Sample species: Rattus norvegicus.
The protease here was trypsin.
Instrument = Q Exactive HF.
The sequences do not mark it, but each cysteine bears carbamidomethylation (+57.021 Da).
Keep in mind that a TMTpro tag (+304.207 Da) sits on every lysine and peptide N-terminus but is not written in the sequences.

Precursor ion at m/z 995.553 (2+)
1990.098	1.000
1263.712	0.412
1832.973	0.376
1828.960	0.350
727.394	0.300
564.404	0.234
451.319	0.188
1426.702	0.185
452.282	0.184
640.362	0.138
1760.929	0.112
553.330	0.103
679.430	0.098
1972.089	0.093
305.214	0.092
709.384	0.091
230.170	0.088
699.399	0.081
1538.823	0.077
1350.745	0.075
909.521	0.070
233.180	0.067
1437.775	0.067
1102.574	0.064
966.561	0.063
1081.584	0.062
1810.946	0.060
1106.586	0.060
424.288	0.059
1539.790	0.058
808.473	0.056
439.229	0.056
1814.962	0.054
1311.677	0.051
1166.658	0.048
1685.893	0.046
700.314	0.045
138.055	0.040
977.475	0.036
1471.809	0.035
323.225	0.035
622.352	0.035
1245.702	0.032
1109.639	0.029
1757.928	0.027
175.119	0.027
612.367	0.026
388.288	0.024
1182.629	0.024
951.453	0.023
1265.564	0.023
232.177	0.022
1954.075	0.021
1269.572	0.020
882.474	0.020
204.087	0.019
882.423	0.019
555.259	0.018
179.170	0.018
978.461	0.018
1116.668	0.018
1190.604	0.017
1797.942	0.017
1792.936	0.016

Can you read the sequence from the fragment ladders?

A precursor at m/z 995.553 with charge 2+ means a neutral mass of 1989.091 Da.

Here is the y series, read from the C-terminus and starting from water plus a proton (19.018):
y1 451.319: +432.301 = K(+304.21)
y2 564.404: +113.085 = L/I
y3 679.430: +115.026 = D
y4 808.473: +129.043 = E
y5 909.521: +101.048 = T
y7 1109.639: +200.118 = maybe L/I + S, or T + V; order not shown
y8 1166.658: +57.019 = G
y9 1263.712: +97.054 = P
y10 1350.745: +87.033 = S
y11 1437.775: +87.030 = S
y12 1538.823: +101.048 = T
Last y -> MH+ (whole peptide): 451.28 = F with the terminal +304.21

For the b series, read from the N-terminus and start from a proton (1.007):
b1 452.282: +451.275 = F with the terminal +304.21
b2 553.330: +101.048 = T
b3 640.362: +87.032 = S
b4 727.394: +87.032 = S
b ion 1081.584: +354.190 = a stretch of undetermined residues
b ion 1182.629: +101.045 = T
b ion 1311.677: +129.048 = E
b ion 1426.702: +115.025 = D
b ion 1539.790: +113.088 = L/I
Beyond the last b ion, up to the whole peptide (MH+, less water): 432.30 = K(+304.21)

Putting the steps together: FTSSPG<gap 200.118>TEDLK. This is not a full sequence. Each L may be isoleucine.

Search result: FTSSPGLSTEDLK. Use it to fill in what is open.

200.118 = LS (calculated 200.116)
The peptide's calculated mass is 1989.092 Da.

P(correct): 99%
Explained peaks: 305.214: whole tag, 424.288: a1, 451.319: y1, 452.282: b1, 553.330: b2, 564.404: y2, 612.367: a3, 622.352: b3-H2O, 640.362: b3, 679.430: y3, 699.399: a4, 709.384: b4-H2O, 727.394: b4, 808.473: y4, 909.521: y5, 1081.584: b8, 1109.639: y7, 1166.658: y8, 1182.629: b9, 1245.702: y9-H2O, 1263.712: y9, 1311.677: b10, 1350.745: y10, 1426.702: b11, 1437.775: y11, 1538.823: y12, 1539.790: b12, 1990.098: prec